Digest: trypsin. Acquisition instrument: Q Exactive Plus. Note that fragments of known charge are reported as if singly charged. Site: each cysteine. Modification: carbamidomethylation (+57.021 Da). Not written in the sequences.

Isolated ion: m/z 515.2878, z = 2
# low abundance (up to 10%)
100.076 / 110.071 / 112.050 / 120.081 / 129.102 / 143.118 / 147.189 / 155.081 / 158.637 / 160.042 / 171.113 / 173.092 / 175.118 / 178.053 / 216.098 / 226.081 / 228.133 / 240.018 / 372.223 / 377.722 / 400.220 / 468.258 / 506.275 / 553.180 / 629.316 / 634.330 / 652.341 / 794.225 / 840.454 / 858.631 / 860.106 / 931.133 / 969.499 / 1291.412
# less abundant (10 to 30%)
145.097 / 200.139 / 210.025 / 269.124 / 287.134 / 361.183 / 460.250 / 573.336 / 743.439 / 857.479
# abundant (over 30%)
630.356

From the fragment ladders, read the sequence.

The precursor appears at m/z 515.2878 with charge 2+; its neutral mass is 1028.561 Da.

Stepping through the y ions from the C-terminus, beginning from water plus a proton (19.018):
y1 175.118: +156.100 = R
y? 361.183: +186.065 = a gap, perhaps W, or A + D, or E + G
y? 460.250: +99.067 = V
y? 573.336: +113.086 = L/I
y? 630.356: +57.020 = G
y? 743.439: +113.083 = L/I
y? 857.479: +114.040 = N
Mass difference, last y ion to MH+: 172.09 = a gap, perhaps A + T

The b ions, taken from the N-terminus, build up from a proton (1.007):
b2 173.092: +172.085 = a gap, perhaps A + T
b3 287.134: +114.042 = N
b4 400.220: +113.086 = L/I

Sequence with mass gaps: <172.085>NLGLV<186.065>R. Each L may be isoleucine.

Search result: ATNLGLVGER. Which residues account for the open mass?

AT accounts for the 172.085 gap (calc. 172.085).
GE accounts for the 186.065 gap (calc. 186.064).
The peptide's calculated mass is 1028.561 Da.

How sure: 0.99
Fragment ions:
mz,ion
630.356,y6+
857.479,y8+
743.439,y7+
460.250,y4+
287.134,b3+
269.124,b3-H2O+
361.183,y3+
573.336,y5+
200.139,int NL-CO
145.097,a2+
173.092,b2+
175.118,y1+
372.223,y7++
155.081,b2-H2O+
228.133,int NL
840.454,y8-NH3+
143.118,int LG-CO
400.220,b4+
216.098,int TN
171.113,int LG